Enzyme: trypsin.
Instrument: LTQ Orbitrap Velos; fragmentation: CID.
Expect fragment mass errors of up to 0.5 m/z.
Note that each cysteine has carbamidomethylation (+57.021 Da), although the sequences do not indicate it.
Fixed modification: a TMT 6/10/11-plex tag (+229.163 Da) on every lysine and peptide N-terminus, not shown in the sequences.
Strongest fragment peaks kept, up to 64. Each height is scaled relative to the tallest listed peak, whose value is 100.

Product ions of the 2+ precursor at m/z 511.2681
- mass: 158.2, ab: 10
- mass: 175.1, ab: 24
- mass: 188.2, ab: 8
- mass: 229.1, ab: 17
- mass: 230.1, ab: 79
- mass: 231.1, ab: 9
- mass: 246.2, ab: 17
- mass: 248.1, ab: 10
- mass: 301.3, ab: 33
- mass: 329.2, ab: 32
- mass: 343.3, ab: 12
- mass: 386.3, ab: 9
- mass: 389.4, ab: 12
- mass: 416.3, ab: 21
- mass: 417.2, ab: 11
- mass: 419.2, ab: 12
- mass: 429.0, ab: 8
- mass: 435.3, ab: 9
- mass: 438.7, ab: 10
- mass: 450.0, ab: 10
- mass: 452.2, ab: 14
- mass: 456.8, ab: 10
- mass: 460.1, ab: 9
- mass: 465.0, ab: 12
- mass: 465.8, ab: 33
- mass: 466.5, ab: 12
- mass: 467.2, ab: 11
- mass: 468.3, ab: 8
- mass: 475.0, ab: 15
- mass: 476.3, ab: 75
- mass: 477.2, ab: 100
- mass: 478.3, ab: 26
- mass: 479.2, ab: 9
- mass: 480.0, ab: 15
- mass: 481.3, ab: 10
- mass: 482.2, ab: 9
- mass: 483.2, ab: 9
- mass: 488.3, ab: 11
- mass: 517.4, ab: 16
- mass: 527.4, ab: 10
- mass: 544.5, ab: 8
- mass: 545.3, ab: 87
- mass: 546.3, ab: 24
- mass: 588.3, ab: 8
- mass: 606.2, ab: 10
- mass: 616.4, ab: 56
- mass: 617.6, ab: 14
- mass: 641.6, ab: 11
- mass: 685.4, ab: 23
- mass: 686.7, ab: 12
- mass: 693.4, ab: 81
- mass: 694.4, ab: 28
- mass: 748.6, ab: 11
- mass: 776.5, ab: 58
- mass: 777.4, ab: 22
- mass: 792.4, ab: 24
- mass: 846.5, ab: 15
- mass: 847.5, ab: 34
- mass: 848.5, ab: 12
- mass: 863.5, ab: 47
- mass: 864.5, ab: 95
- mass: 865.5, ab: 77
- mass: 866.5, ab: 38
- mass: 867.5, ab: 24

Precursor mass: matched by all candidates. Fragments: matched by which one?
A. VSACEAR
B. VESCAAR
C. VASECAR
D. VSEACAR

Pick D, VSEACAR. Matches (b and y ions) = 8 for A, 8 for B, 7 for C and 11 for D.

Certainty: almost certain
Fragment ions:
  175.1 y1
  229.1 y2-NH3
  246.2 y2
  301.3 a1
  329.2 b1
  416.3 b2
  477.2 y4
  478.3 y4 isotope
  517.4 a3
  527.4 b3-H2O
  545.3 b3
  546.3 b3 isotope
  588.3 y5-H2O or a4
  606.2 y5
  616.4 b4
  617.6 b4 isotope
  693.4 y6
  694.4 y6 isotope
  776.5 b5
  777.4 b5 isotope
  847.5 b6
  848.5 b6 isotope